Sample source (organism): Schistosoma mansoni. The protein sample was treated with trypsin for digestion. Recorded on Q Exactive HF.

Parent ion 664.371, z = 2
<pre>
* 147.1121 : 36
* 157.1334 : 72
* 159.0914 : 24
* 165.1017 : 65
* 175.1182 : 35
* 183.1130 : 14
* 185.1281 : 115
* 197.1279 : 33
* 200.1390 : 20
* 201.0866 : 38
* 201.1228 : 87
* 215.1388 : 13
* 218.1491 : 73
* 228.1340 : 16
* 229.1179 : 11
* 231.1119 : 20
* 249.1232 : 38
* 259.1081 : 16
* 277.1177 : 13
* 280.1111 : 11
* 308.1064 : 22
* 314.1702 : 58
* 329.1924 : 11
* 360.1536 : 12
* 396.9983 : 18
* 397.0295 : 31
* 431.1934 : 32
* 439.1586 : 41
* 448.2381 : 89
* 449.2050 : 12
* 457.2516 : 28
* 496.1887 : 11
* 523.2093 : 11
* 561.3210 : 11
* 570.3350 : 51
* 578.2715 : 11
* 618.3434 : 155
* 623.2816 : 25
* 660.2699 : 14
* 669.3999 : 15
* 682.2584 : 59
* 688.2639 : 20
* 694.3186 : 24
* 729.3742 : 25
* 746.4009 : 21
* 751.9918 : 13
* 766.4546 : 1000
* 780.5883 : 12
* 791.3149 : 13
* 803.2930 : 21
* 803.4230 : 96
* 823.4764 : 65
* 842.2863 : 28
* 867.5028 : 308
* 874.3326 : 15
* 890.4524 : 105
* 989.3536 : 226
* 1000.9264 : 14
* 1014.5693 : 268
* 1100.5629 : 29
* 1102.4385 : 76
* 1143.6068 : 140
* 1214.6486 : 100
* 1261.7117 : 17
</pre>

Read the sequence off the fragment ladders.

The precursor is at m/z 664.371, its charge is 2+, and its neutral mass is 1326.727 Da.

y ladder (C-terminus first), start = water + proton (19.018):
y1 175.1182: +156.1004 = R
y3 329.1924: +154.0742 = possibly G + P
y4 457.2516: +128.0592 = Q
y5 570.3350: +113.0834 = L/I
y6 669.3999: +99.0649 = V
y7 766.4546: +97.0547 = P
y8 867.5028: +101.0482 = T
y9 1014.5693: +147.0665 = F
y10 1143.6068: +129.0375 = E
y11 1214.6486: +71.0418 = A
MH+ minus the last y ion: 113.09 = L/I

b series | from N-terminus | start H+ (1.007):
b2 185.1281: +184.1208 = possibly A + L/I
b3 314.1702: +129.0421 = E

What the steps support is LAEFTPVLQ{154.0742}R; they leave the rest open. L is written for L/I.

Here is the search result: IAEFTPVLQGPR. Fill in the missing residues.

154.0742 Da is GP, whose residues add up to 154.074.
Its calculated mass is 1326.730 Da, and the precursor gives 1326.727.

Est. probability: 99%
Fragment annotation:
  175.1182 y1
  329.1924 y3
  457.2516 y4
  570.3350 y5
  669.3999 y6
  766.4546 y7
  867.5028 y8
  1014.5693 y9
  1143.6068 y10
  1214.6486 y11
  185.1281 b2
  314.1702 b3
  157.1334 a2
  197.1279 internal PV
  201.0866 internal AE
  231.1119 internal FT-H2O
  249.1232 internal FT
  259.1081 internal EF-H2O
  277.1177 internal EF
  449.2050 internal AEFT
Apparently also in the isolation window: FC[+57.0215]GWHDADLSGQGITEAK [z=3] - y1 147.1121, y2 218.1491, b2 308.1064, y4 448.2381, y5 561.3210, y6 618.3434, b5 688.2639, y7 746.4009, b6 803.2930, y8 803.4230, b7 874.3326, y9 890.4524, b8 989.3536, b9 1102.4385